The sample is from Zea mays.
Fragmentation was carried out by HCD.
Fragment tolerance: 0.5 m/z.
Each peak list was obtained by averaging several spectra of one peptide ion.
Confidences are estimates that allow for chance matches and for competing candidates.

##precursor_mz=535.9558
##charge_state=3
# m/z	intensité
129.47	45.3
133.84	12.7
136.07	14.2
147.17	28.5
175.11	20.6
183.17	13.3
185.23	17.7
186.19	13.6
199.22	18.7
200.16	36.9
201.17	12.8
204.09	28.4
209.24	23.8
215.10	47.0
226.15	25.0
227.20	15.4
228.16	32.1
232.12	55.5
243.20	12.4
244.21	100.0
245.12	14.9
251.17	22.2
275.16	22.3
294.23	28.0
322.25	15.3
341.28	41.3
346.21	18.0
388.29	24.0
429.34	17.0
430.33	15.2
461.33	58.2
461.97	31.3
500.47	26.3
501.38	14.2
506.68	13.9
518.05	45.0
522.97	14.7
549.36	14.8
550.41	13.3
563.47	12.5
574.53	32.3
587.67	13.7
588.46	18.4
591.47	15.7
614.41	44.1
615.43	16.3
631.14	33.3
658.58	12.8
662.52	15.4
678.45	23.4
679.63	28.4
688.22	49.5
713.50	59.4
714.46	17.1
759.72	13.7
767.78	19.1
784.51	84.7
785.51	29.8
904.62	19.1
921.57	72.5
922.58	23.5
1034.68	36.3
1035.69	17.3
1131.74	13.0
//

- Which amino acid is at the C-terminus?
  K (lysine).

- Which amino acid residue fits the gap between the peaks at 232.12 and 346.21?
  The separation is 114.09, consistent with asparagine (N) at residue mass 114.04.

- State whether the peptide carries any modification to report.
  Yes, list carbamidomethylation on C2.

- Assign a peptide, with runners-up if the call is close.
  AC[Carbamidomethyl]NLLLHAVNAGQPK
How sure: 99%
Alternatives: none

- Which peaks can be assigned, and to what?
  - y1 +K, 147.17
- y2 +P, 244.21
- y4 +GQ, 429.34
- y5 +A, 500.47
- y6 +N, 614.41
- y7 +V, 713.50
- y8 +A, 784.51
- y9 +H, 921.57
- y9++, 461.33
- y10 +L, 1034.68
- y10++, 518.05
- y11++ +L, 574.53
- y12++ +L, 631.14
- y13++ +N, 688.22
- b2 +AC[Carbamidomethyl], 232.12
- b3 +N, 346.21
- a2, 204.09
- y6 13C, 615.43
- y7 13C, 714.46
- y8 13C, 785.51
- y9 13C, 922.58
- y10 13C, 1035.69

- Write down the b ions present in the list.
  b2 and b3.

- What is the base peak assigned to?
  m/z 244.21 is due to y2, that is, the last 2 residues (PK), charge 1+.

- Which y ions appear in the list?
  y1, y2, y4, y5, y6, y7, y8, y9, y10, y11, y12 and y13.

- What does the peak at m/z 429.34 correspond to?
  At m/z 429.34: y4, corresponding to the last 4 residues (GQPK), charge 1+.